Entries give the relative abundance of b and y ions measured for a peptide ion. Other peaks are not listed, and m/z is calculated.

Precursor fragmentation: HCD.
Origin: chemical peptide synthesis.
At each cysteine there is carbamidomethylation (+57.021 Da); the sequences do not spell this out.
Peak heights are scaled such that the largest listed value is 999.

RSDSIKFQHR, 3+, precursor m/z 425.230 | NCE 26
587.305 999 [y4]
559.283 672 [b5]
559.291 672 [y9 2+]
446.199 458 [b4]
175.119 347 [y1]
440.236 335 [y3]
715.400 287 [y5]
359.167 279 [b3]
358.204 268 [y5 2+]
687.378 217 [b6]
294.156 206 [y4 2+]
550.286 182 [b9 2+]
458.262 94 [y7 2+]
312.178 79 [y2]
417.727 78 [b7 2+]

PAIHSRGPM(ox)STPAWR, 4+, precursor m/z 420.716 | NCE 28
529.288 999 [y4]
482.245 296 [b9 2+]
265.148 235 [y4 2+]
321.832 186 [b9 3+]
432.235 179 [y3]
361.198 117 [y2]
525.761 107 [b10 2+]
169.097 94 [b2]
175.119 58 [y1]
360.201 54 [b7 2+]
350.843 48 [b10 3+]
576.285 39 [b11 2+]
408.727 31 [b8 2+]
272.821 28 [b8 3+]
282.181 25 [b3]
419.240 21 [b4]
210.124 20 [b4 2+]
631.309 17 [y11 2+]
240.470 16 [b7 3+]
630.336 16 [y5]
717.368 16 [y6]
432.705 13 [y7 2+]
331.690 11 [b6 2+]
719.395 11 [b7]
466.895 11 [y12 3+]
506.272 10 [b5]
481.232 10 [y8 2+]
699.838 7 [y12 2+]
384.526 6 [b11 3+]
662.373 6 [b6]
528.268 6 [y14 3+]

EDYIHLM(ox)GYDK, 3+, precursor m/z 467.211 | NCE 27
440.205 999 [y7 2+]
496.747 592 [y8 2+]
578.279 251 [y9 2+]
482.225 172 [y4]
742.344 119 [y6]
635.792 102 [y10 2+]
386.187 98 [b6 2+]
147.113 67 [y1]
629.260 66 [y5]
262.140 63 [y2]
879.403 58 [y7]
371.676 40 [y6 2+]
245.077 23 [b2]
425.203 20 [y3]
315.134 8 [y5 2+]
992.487 5 [y8]
241.616 3 [y4 2+]
213.105 1 [y3 2+]
658.283 1 [b5]
329.645 1 [b5 2+]

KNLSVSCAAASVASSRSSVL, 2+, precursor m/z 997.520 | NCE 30
1063.574 999 [y11]
1452.711 993 [y15]
806.437 989 [y8]
1134.611 985 [y12]
992.537 983 [y10]
542.330 753 [b5]
1205.648 731 [y13]
931.973 593 [b19 2+]
735.400 508 [y7]
1365.679 495 [y14]
931.467 466 [b9]
356.229 430 [b3]
905.505 387 [y9]
443.261 311 [b4]
860.429 304 [b8]
243.145 266 [b2]
1002.504 264 [b10]
882.439 245 [b18 2+]
1551.780 226 [y16]
629.362 213 [b6]
933.473 187 [y19 2+]
648.367 184 [y6]
789.392 174 [b7]
1188.604 165 [b12]
795.407 156 [b16 2+]
838.923 140 [b17 2+]
1259.641 97 [b13]
561.336 91 [y5]
1089.536 91 [b11]
1638.812 89 [y17]
876.451 72 [y18 2+]

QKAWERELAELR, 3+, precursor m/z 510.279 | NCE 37
636.838 999 [y10 2+]
288.203 491 [y2]
601.320 353 [y9 2+]
175.119 183 [y1]
508.280 175 [y8 2+]
488.283 138 [y4]
443.759 131 [y7 2+]
700.886 93 [y11 2+]
730.409 74 [y6]
417.246 46 [y3]
400.214 9 [b6 2+]
328.198 8 [b3]
677.859 8 [b11 2+]
257.161 3 [b2]
621.317 2 [b10 2+]
301.187 2 [y5 2+]
244.645 1 [y4 2+]